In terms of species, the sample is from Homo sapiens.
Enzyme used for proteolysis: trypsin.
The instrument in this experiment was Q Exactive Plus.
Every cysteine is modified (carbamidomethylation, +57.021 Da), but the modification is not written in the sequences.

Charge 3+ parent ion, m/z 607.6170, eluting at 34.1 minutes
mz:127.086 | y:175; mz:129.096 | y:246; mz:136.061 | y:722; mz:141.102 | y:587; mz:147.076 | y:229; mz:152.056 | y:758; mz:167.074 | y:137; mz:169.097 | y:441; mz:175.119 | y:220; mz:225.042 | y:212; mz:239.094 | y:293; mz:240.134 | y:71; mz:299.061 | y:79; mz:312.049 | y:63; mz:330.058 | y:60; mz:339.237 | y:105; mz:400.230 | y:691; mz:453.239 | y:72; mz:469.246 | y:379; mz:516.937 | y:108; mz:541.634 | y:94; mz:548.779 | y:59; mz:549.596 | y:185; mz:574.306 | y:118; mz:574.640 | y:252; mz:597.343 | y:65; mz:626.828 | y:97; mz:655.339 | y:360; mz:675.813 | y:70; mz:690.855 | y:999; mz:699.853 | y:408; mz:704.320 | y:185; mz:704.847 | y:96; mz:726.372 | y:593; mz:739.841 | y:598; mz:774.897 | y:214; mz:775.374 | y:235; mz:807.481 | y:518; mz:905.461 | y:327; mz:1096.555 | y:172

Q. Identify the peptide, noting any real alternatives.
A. SSPAAGGVCEPLKS[Phospho]PQR
Match probability: 99%

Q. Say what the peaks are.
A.
- 175.119: y1+
- 400.230: y3+
- 905.461: y7+
- 453.239: y7++
- 675.813: y11++
- 704.320: y12++
- 739.841: y13++
- 775.374: y14++
- 549.596: y15+++
- 469.246: y4-H3PO4+
- 597.343: y5-H3PO4+
- 807.481: y7-H3PO4+
- 1096.555: y9-H3PO4+
- 548.779: y9-H3PO4++
- 626.828: y11-H3PO4++
- 655.339: y12-H3PO4++
- 690.855: y13-H3PO4++
- 726.372: y14-H3PO4++
- 774.897: y15-H3PO4++
- 147.076: a2+
- 141.102: int(PA-CO)
- 169.097: int(PA)
- 240.134: int(PAA)
- 339.237: int(PLK)